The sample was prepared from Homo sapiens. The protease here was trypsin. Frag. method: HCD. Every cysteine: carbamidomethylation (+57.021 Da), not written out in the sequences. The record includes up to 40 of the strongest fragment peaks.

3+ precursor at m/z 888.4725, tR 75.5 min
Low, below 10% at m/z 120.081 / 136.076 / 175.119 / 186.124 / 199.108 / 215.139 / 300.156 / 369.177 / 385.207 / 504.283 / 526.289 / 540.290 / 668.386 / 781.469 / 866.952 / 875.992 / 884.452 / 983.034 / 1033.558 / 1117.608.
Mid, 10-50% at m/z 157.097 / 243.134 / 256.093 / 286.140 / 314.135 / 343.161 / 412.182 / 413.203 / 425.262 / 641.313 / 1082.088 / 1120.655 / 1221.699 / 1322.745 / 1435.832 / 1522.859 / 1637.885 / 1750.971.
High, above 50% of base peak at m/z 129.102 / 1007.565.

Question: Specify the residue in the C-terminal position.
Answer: R (arginine).

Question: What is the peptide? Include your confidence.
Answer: [Carbamyl]-LEGSAPTDVLDSLTTIPELKDHLR
Est. probability: 99%
Other contenders: -

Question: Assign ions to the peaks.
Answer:
129.102 a(1)
157.097 b(1)
175.119 y(1)
199.108 int. PT
215.139 int. LT
243.134 int. EL
286.140 b(2)
314.135 int. PTD
343.161 b(3)
412.182 b(4)-H2O
413.203 int. PTDV
425.262 y(3)
504.283 y(8)++
526.289 int. PTDVL
540.290 y(4)
641.313 int. PTDVLD
668.386 y(5)
781.469 y(6)
875.992 y(15)++
983.034 y(17)++
1007.565 y(8)
1033.558 y(18)++
1082.088 y(19)++
1117.608 y(20)++
1120.655 y(9)
1221.699 y(10)
1322.745 y(11)
1435.832 y(12)
1522.859 y(13)
1637.885 y(14)
1750.971 y(15)

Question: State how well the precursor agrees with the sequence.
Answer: Theory gives m/z 888.4677; the error is then +5.4 ppm.

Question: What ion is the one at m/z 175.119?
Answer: Peak at m/z 175.119, assigned y(1): the last residue (R), charge 1+.